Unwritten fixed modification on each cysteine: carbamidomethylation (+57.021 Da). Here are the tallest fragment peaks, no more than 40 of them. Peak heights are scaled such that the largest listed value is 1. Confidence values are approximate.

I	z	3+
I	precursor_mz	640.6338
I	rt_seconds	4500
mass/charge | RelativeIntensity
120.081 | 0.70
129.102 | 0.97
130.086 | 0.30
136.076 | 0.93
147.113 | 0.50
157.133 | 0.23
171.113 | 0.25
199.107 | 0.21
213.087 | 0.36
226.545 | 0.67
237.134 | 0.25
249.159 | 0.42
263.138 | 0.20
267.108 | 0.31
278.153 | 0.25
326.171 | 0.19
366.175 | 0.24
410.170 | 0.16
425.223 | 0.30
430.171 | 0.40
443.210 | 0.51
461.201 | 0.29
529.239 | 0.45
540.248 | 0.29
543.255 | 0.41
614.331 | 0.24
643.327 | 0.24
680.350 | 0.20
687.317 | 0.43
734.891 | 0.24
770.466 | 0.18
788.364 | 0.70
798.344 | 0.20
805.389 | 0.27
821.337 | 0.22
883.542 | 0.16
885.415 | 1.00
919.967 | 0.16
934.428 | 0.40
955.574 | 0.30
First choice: IYEHVYETPTFDFMK [very strong, 99%]
Molecular formula: C91H126N18O26S
Mass error: -0.8 ppm
Share of listed intensity explained: 76%
Bond coverage: 10 of 14
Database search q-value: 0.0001
From protein: ATP synthase gamma chain (atpG, H9UB86)
Residues: 128-142
Order taken from the database: I1-H4, V5-Y6
Fragment assignments: 120.081 is imm. F, 129.102 is y1-H2O, 130.086 is y1-NH3, 136.076 is imm. Y, 147.113 is y1, 171.113 is int. TP-CO, 199.107 is int. TP, 237.134 is int. HV, 249.159 is a2, 263.138 is int. VY, 267.108 is int. EH, 278.153 is y2, 366.175 is int. EHV, 410.170 is int. FDF, 425.223 is y3, 430.171 is int. YEH, 443.210 is y7++, 461.201 is int. PTFD, 529.239 is int. YEHV, 540.248 is y4, 543.255 is b4, 687.317 is y5, 788.364 is y6, 805.389 is b6, 885.415 is y7, 934.428 is b7

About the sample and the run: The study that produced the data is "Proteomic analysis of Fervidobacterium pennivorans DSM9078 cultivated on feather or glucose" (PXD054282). Organism: Fervidobacterium pennivorans DSM 9078. Experimental condition: strain: DSM 9078; genome: CP003260. Protease used: trypsin. MS/MS acquired on Orbitrap Exploris 480.